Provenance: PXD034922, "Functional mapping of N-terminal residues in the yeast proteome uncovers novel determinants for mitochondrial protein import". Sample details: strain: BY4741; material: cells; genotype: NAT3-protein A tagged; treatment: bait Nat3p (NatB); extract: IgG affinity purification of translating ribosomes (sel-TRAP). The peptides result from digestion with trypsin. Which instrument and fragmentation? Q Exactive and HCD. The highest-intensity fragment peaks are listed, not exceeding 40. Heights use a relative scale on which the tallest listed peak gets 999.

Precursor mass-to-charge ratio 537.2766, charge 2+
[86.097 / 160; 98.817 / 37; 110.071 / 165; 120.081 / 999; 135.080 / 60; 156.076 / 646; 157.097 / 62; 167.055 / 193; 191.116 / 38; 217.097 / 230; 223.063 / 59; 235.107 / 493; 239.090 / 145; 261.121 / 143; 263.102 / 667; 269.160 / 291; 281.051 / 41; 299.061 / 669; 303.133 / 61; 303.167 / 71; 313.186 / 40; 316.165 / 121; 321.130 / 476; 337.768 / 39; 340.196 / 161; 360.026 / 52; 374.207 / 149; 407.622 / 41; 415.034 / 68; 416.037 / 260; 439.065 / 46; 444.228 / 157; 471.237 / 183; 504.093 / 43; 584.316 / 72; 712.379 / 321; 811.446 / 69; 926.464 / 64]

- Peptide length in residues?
  A total of 10 residues.

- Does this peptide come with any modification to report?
  No reportable modification.

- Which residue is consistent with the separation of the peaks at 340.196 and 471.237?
  Delta = 131.041; match: methionine (M) (residue mass 131.040).

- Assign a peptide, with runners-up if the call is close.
  FDVGALMALH, probability 0.99

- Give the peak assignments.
  156.076 y1 | 269.160 y2 | 340.196 y3 | 471.237 y4 | 584.316 y5 | 712.379 y7 | 811.446 y8 | 263.102 b2 | 235.107 a2 | 157.097 internal-VG | 316.165 internal-ALM | 86.097 immonium L/I | 110.071 immonium H | 120.081 immonium F

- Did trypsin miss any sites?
  No, none.